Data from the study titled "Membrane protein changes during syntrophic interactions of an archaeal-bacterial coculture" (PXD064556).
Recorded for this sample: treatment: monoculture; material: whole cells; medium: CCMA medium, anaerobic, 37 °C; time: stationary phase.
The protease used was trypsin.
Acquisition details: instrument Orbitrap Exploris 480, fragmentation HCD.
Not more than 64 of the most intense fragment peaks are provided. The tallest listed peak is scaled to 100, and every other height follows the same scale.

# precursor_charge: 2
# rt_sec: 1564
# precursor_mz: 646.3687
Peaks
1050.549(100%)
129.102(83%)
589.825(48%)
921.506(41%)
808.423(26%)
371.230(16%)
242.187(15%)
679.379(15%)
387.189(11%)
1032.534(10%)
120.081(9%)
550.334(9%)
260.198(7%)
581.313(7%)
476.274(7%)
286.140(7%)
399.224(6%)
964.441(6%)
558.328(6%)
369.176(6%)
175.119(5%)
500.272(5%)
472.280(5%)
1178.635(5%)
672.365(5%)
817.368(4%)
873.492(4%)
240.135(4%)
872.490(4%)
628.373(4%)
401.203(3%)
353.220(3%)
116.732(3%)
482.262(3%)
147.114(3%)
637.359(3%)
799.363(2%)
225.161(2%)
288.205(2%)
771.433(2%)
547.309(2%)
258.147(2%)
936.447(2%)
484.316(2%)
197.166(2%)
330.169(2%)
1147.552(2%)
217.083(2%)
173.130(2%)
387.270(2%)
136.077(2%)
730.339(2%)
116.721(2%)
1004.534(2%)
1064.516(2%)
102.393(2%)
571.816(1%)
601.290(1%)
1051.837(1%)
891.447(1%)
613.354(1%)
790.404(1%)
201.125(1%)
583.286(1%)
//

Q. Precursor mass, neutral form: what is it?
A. Result 1290.723 Da; calc: (m/z − 1.00728) × 2.

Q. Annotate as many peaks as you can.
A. 136.077 is imm Y, 175.119 is y1, 225.161 is b2-NH3, 240.135 is KE-H2O internal, 242.187 is b2, 258.147 is KE internal, 288.205 is y2, 353.220 is b3-H2O, 371.230 is b3, 387.270 is y3, 484.316 is b4, 500.272 is KELE internal, 550.334 is y4, 581.313 is y9-NH3²⁺, 589.825 is y9²⁺, 613.354 is b5, 637.359 is p-H2O²⁺, 679.379 is y5, 790.404 is y6-H2O, 808.423 is y6, 921.506 is y7, 1004.534 is b8, 1032.534 is y8-H2O, 1050.549 is y8, 1178.635 is y9

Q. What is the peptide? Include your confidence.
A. IKELEEYVLR
Posterior probability: 0.99
Probable second peptide in the scan: TRIDDESFVTVNPSGGLK (3+, m/z 645.67): 147.114 is y1, 260.198 is y2, 558.328 is y6, 672.365 is y7, 730.339 is b6, 771.433 is y8, 817.368 is b7, 872.490 is y9, 964.441 is b8